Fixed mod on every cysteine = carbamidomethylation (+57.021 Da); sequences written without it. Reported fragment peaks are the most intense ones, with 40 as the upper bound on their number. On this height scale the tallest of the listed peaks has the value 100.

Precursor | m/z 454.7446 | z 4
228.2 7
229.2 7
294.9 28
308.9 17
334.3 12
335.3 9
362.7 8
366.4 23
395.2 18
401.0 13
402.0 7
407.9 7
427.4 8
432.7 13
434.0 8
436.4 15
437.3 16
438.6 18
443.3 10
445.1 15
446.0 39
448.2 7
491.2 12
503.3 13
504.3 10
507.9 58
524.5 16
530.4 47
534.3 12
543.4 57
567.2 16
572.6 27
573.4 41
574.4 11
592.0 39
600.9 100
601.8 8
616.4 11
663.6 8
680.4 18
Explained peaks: [(491.2, "y4"), (407.9, "y7²⁺"), (507.9, "y9²⁺"), (543.4, "y10²⁺"), (362.7, "y10³⁺"), (600.9, "y11²⁺"), (530.4, "y15³⁺"), (228.2, "b2"), (503.3, "b5"), (616.4, "b6"), (308.9, "b6²⁺"), (366.4, "b7²⁺"), (663.6, "b13²⁺"), (448.2, "y8-H2O²⁺"), (573.4, "y16³⁺ or y5-NH3")]
Interpretation: VKFGALDATVHSVMANR (99%)
Modifications: none
Calculated monoisotopic mass: 1814.9461 Da
Precursor mass error: +1.7 ppm
Intensity explained: 51%
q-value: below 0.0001
Order not fixed by the main ion series: V1-K2, F3-A5, T9-V10, H11-V13, M14-R17

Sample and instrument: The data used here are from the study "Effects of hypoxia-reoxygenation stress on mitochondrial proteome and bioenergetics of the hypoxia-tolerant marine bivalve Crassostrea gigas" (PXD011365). The sample analysed here came from Magallana gigas. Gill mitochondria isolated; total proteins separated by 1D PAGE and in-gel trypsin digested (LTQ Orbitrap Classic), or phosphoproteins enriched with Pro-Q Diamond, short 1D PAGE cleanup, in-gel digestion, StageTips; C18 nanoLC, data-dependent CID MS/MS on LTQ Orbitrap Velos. Recorded for this sample: material: gill mitochondria; extract: phosphoprotein-enriched mitochondrial proteins. The proteins underwent trypsin digestion. Low-resolution MS/MS; allow 0.5 m/z on fragment masses.